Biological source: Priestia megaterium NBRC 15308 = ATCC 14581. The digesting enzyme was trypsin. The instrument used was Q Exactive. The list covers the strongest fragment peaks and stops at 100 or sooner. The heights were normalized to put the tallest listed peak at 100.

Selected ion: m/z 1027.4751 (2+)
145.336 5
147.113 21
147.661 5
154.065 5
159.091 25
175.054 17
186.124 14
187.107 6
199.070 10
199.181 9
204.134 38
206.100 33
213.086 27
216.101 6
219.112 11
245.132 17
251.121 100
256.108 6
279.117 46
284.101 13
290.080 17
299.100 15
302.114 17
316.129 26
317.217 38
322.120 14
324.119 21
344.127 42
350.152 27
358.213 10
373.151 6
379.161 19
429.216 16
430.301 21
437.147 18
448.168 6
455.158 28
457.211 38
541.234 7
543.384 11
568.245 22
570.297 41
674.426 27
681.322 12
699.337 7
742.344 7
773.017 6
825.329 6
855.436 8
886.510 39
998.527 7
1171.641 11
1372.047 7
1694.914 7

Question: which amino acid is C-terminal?
Lysine (K).

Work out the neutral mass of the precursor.
First m/z − 1.00728, then × 2: 2052.936 Da.

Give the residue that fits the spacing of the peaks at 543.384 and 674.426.
Peak-to-peak difference 131.042; matches methionine (M), residue mass 131.040.

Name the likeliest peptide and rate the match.
MFACDWEGVEPDMLILGK [0.99]

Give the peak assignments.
{"a2": 251.121, "b2": 279.117, "int PDM": 344.127, "int PDMLI": 570.297, "y8": 886.510, "int PDML": 457.211, "y3": 317.217, "y2": 204.134, "b3": 350.152, "y6": 674.426, "int PD": 213.086, "int WE": 316.129, "imm(W)": 159.091, "y4": 430.301, "y1": 147.113, "int FACD": 437.147, "int AC": 175.054, "int ACD": 290.080, "int ML": 245.132, "int DW": 302.114, "int FAC": 322.120, "y2-H2O": 186.124, "y5": 543.384, "y11": 1171.641, "int FA": 219.112, "int MLI": 358.213, "y9-NH3": 998.527, "int WEG": 373.151, "y2-NH3": 187.107}

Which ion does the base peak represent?
m/z 251.121 is assigned as a2, that is, the first 2 residues (MF), charge 1+, minus CO.

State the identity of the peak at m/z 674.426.
At m/z 674.426: y6, corresponding to the last 6 residues (MLILGK), charge 1+.

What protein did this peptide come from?
Ornithine aminotransferase (rocD, A0A0B6AK49), residues 242 to 259.

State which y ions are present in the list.
y1, y2, y3, y4, y5, y6, y8 and y11.